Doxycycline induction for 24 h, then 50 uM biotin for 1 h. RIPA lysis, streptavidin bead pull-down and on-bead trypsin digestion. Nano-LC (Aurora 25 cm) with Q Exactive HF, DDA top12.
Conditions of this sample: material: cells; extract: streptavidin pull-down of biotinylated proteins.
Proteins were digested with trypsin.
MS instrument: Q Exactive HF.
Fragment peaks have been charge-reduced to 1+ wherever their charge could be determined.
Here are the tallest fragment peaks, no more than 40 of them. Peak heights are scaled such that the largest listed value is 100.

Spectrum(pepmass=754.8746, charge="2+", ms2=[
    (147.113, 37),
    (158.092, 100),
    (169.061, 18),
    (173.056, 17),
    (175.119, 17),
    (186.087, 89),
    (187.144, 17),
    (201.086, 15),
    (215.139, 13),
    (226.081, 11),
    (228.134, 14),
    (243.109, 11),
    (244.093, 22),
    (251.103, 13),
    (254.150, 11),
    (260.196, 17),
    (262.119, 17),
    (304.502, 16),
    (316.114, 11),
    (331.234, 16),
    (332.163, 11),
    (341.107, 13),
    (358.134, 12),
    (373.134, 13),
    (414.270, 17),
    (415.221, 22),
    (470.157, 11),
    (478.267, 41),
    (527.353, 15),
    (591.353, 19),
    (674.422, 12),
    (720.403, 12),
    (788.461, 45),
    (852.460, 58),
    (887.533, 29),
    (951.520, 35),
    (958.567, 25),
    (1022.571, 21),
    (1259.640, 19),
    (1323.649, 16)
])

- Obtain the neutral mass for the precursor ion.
  By the relation M = (m/z − 1.00728) × 2, M is 1507.735 Da.

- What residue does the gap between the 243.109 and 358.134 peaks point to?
  That is a gap of 115.025, so it matches aspartate (D) (residue mass 115.027).

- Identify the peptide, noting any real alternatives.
    NAGDEAVNFIM(+15.99)AIK	firm, 99%

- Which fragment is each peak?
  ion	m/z
a(2)	158.092
b(2)	186.087
y(7)	852.460
y(7)-64	788.461
y(4)	478.267
y(1)	147.113
y(8)	951.520
y(8)-64	887.533
y(9)-64	958.567
internal AGD	244.093
y(9)	1022.571
y(5)	591.353
b(2)-17	169.061
y(2)	260.196
y(4)-64	414.270
internal NF	262.119
internal GD	173.056
y(12)	1323.649
y(3)	331.234
internal EA	201.086
y(5)-64	527.353
b(4)-17	341.107
internal AGDE	373.134
b(4)	358.134
y(6)-64	674.422
internal DEA	316.114
internal IM(+15.99)A	332.163
b(3)	243.109
b(5)-17	470.157
b(3)-17	226.081

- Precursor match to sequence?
  The error is +0.4 ppm, given a calculated m/z of 754.8743.

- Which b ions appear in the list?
  b2, b3 and b4.

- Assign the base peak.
  For m/z 158.092, the assignment is a(2): the first 2 residues (NA), charge 1+, minus CO.

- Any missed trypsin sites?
  It has none.